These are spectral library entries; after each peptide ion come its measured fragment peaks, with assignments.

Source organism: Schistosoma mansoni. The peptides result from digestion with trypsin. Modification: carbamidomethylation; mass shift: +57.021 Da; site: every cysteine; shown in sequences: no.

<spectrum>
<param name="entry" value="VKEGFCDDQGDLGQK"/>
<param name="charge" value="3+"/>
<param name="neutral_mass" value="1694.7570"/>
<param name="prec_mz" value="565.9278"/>
<masses>120.080 127.087 129.103 130.087 133.043 136.076 141.066 147.113 158.093 165.102 169.061 175.119 185.165 186.087 187.072 195.077 199.147 199.159 201.124 228.171 231.149 240.134 257.161 258.145 261.159 275.172 276.065 285.156 286.139 299.171 315.166 332.193 357.213 367.304 369.179 391.093 428.251 445.277 462.235 471.220 472.265 479.262 509.243 549.241 549.283 560.305 577.259 588.358 617.326 657.317 721.320 727.376 728.360 745.388 836.364 846.440 852.320 860.417 901.464 907.591 945.507 1027.473 1249.889 1645.083</masses>
<heights>30 3 100 9 16 4 4 16 11 3 3 13 7 11 2 3 8 2 3 8 2 8 2 8 3 3 9 4 3 3 5 24 4 3 3 12 3 34 3 3 3 3 2 2 2 10 3 3 41 4 6 3 29 8 4 5 11 5 4 6 6 9 4 4</heights>
<ion>"imm F" "" "y1-H2O" "y1-NH3" "imm C(cam)" "" "" "y1" "internal-QG-CO" "" "internal-EG-H2O" "" "" "internal-QG" "internal-EG" "" "" "" "" "b2" "" "" "y2-H2O" "y2-NH3" "" "y2" "internal-CD" "" "internal-GDL" "internal-LGQ" "y3-NH3" "y3" "b3" "" "" "internal-CDD" "y4-NH3" "y4" "internal-KEGF" "" "" "" "" "" "" "y5" "" "" "y6" "" "" "y7-H2O" "y7-NH3" "y7" "b7" "" "" "y8" "" "" "" "" "" ""</ion>
</spectrum>
Confidence in the match: confident

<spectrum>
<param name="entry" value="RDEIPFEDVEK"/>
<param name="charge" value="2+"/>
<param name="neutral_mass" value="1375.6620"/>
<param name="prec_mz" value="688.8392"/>
<masses>102.055 129.102 130.086 147.113 175.119 187.108 198.171 198.183 240.134 245.077 245.128 258.145 272.136 276.156 374.171 375.224 401.178 403.151 486.268 489.198 490.251 497.236 514.263 730.390 758.380 859.429 863.417 887.427 930.471 976.495 984.442 985.425 1002.453 1073.527 1086.025 1101.523 1202.563 1230.561 1248.569 1376.676 1390.633</masses>
<heights>7 14 12 15 2 2 3 2 5 1 2 16 3 10 2 6 11 1 4 15 6 2 35 2 9 3 7 15 3 1 1 6 100 2 1 15 8 21 2 8 2</heights>
<ion>"imm E" "y1-H2O" "y1-NH3" "y1" "" "" "" "" "" "internal-DE" "internal-PF" "y2-H2O" "b2" "y2" "internal-PFE" "y3" "b3" "" "a4" "internal-PFED" "y4" "b4-NH3" "b4" "a6" "b6" "a7" "y7" "b7" "" "y8" "b8-H2O" "b8-NH3" "b8" "a9" "" "b9" "y10-H2O" "b10" "" "precursor" ""</ion>
</spectrum>
Confidence in the match: confident